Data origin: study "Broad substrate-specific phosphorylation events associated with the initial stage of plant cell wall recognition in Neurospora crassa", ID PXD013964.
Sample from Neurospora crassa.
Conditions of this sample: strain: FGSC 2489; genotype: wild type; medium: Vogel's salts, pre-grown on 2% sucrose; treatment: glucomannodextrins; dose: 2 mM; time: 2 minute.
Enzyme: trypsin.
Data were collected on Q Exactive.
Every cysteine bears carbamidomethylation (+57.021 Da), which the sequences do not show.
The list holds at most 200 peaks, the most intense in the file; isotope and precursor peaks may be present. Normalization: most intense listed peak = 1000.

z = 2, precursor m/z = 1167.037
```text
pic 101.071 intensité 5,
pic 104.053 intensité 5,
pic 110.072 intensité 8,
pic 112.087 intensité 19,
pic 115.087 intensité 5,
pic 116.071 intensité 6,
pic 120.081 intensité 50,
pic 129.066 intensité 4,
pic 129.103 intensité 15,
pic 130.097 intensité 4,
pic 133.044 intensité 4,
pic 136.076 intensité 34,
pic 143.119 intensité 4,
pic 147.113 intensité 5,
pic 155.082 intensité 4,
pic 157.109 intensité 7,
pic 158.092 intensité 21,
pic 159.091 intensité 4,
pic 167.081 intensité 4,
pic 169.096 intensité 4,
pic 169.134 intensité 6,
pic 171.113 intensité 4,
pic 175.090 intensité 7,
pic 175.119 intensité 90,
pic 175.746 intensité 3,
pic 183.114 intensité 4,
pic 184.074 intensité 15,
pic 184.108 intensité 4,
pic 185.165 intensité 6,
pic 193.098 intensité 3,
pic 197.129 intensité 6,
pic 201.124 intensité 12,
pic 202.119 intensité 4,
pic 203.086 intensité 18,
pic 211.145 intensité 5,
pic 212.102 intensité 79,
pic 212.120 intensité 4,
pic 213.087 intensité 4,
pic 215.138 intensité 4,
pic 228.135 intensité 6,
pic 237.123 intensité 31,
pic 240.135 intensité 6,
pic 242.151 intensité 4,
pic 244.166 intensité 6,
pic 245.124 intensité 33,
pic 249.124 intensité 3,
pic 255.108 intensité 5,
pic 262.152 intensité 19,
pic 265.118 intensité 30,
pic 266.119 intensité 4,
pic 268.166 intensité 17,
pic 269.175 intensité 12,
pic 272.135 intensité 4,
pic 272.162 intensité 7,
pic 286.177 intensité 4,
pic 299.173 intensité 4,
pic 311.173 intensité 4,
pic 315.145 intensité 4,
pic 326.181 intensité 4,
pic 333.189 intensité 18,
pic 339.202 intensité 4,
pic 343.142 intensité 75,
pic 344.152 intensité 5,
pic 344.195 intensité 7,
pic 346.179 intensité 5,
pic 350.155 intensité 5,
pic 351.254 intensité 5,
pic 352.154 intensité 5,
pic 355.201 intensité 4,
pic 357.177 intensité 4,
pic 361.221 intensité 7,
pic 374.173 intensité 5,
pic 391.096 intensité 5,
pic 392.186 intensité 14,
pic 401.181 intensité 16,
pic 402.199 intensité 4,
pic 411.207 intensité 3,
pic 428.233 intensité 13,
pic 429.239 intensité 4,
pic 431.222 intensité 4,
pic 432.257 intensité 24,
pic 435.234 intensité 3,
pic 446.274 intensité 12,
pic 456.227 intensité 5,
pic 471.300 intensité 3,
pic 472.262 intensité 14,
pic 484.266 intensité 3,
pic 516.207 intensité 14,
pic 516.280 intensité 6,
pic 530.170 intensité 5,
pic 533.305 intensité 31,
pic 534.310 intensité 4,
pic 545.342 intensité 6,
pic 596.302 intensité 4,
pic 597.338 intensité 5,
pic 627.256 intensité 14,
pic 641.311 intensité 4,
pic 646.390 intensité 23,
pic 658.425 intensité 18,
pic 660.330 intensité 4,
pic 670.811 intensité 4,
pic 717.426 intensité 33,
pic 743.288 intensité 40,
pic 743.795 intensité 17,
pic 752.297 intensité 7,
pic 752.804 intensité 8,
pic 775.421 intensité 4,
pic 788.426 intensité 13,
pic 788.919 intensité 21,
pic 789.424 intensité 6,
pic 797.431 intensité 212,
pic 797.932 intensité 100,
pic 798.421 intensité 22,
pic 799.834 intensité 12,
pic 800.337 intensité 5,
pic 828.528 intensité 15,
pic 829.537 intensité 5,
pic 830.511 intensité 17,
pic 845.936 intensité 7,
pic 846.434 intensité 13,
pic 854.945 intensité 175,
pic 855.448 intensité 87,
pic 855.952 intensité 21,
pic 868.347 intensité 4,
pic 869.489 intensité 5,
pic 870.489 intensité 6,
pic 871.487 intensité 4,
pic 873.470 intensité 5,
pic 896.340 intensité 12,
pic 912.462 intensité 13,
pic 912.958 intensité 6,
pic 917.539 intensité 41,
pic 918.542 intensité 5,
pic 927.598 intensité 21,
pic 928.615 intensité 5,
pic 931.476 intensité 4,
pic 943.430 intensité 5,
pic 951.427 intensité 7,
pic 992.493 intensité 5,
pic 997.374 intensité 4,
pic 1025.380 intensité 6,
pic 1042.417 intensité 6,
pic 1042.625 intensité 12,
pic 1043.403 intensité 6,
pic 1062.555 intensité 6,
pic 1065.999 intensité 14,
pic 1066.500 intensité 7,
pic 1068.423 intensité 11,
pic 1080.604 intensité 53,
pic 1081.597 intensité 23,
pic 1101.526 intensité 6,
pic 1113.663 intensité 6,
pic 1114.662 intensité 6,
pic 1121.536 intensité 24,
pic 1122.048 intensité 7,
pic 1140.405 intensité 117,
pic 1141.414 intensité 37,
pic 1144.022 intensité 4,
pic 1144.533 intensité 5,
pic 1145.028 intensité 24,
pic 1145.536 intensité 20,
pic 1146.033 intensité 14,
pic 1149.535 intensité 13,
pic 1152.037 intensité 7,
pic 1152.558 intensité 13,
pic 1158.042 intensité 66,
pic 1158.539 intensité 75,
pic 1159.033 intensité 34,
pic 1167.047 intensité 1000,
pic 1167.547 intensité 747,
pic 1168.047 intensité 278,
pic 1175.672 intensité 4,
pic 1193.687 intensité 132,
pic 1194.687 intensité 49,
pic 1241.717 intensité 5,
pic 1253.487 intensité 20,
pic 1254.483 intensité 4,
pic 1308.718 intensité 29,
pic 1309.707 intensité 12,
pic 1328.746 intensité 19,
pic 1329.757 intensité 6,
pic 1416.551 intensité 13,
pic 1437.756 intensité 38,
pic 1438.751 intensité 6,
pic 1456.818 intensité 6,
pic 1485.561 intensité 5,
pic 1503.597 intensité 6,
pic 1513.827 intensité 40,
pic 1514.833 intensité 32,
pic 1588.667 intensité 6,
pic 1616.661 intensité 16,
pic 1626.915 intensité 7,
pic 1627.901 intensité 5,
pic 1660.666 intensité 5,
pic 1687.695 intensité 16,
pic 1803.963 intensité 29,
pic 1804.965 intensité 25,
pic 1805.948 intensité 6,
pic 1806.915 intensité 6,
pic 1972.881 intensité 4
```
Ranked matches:
1. MAFCDDREDIYSLALTAVSR - 90%
Molecular formula: C99H157N27O34S2 | Theoretical neutral mass: 2332.0828 Da | Share of listed intensity explained: 79% | Bond coverage: 19 of 19 | Protein: Hydroxymethylglutaryl-CoA synthase (NCU03922, Q1K5Z3) | Protein positions: 47-66 | Neutral mass: 2332.059 Da
Interpreted peaks: 104.053 immonium M; 112.087 immonium R-NH3; 120.081 immonium F; 133.044 immonium C(cam); 136.076 immonium Y; 143.119 internal-AV-CO; 157.109 y1-H2O+; 158.092 y1-NH3+; 171.113 internal-AV; 175.090 a2+; 175.119 y1+; 183.114 internal-SL-H2O; 197.129 internal-LT-H2O; 201.124 internal-SL; 203.086 b2+; 215.138 internal-LT; 245.124 y2-NH3+; 262.152 y2+; 268.166 internal-ALT-H2O; 272.135 internal-DR; 272.162 internal-SLA; 286.177 internal-ALT; 344.195 y3-NH3+; 350.155 b3+; 361.221 y3+; 401.181 internal-DRE; 432.257 y4+; 516.207 internal-DDRE; 516.280 y5-NH3+; 533.305 y5+; 534.310 y5+ iso1; 597.338 y11++; 627.256 b10++; 646.390 y6+; 717.426 y7+; 743.288 b12-H2O++; 743.795 b12-H2O++ iso1; 752.297 b12++; 752.804 b12++ iso1; 788.426 y14-H2O++; 788.919 y14-NH3++; 789.424 y14-NH3++ iso1; 797.431 y14++; 797.932 y14++ iso1; 799.834 b13-H2O++; 800.337 b13-H2O++ iso1; 830.511 y8+; 845.936 y15-H2O++; 846.434 y15-NH3++; 854.945 y15++; 855.448 y15++ iso1; 855.952 y15++ iso2; 868.347 a7+; 896.340 b7+; 912.462 y16++; 912.958 y16++ iso1; 917.539 y9+; 918.542 y9+ iso1; 951.427 b16++; 992.493 y17++; 1025.380 b8+; 1065.999 y18++; 1066.500 y18++ iso1; 1080.604 y10+; 1101.526 y19++; 1140.405 b9+; 1141.414 b9+ iso1; 1158.042 precursor-H2O++; 1158.539 precursor-H2O++ iso1; 1159.033 precursor-H2O++ iso2; 1167.047 precursor++; 1167.547 precursor++ iso1; 1168.047 precursor++ iso2; 1175.672 y11-H2O+; 1193.687 y11+; 1194.687 y11+ iso1; 1253.487 b10+; 1254.483 b10+ iso1; 1308.718 y12+; 1416.551 b11+; 1437.756 y13+; 1438.751 y13+ iso1; 1485.561 b12-H2O+; 1503.597 b12+; 1616.661 b13+; 1687.695 b14+; 1806.915 y16-NH3+; 1972.881 b17+